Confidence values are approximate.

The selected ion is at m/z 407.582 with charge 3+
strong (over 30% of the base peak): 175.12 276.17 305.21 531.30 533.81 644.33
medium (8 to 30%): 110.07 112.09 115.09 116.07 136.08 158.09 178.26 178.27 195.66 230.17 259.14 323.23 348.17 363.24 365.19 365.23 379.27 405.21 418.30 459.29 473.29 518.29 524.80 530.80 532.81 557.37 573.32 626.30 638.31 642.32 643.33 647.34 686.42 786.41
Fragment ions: 175.12 (y1+), 276.17 (y2+), 405.21 (y3+), 518.29 (y4+), 647.34 (y5+), 418.30 (b1+), 473.29 (b5++), 158.09 (y1-NH3+), 259.14 (y2-NH3+), 786.41 (y6-NH3+), 557.37 (b2-NH3+), 686.42 (b3-NH3+), 112.09 (immonium R-NH3), 305.21 (tag ion)
Ranking:
1. (tmtpro)-IRELETR 0.99
PTMs: a TMTpro tag on the N-terminus
Elemental formula: C46[13C]7H94N14[15N]2O16
Calculated mass: 1219.7209 Da
Explained intensity: 47%
Cleavages seen: 6 of 6
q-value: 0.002
Observed mass: 1219.724 Da
Order not fixed by the main ion series: none

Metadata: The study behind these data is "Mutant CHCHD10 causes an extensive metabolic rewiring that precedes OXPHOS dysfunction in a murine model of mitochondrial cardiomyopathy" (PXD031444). The material is from Mus musculus. The digest was prepared with trypsin. These are HCD spectra acquired on Orbitrap Fusion Lumos.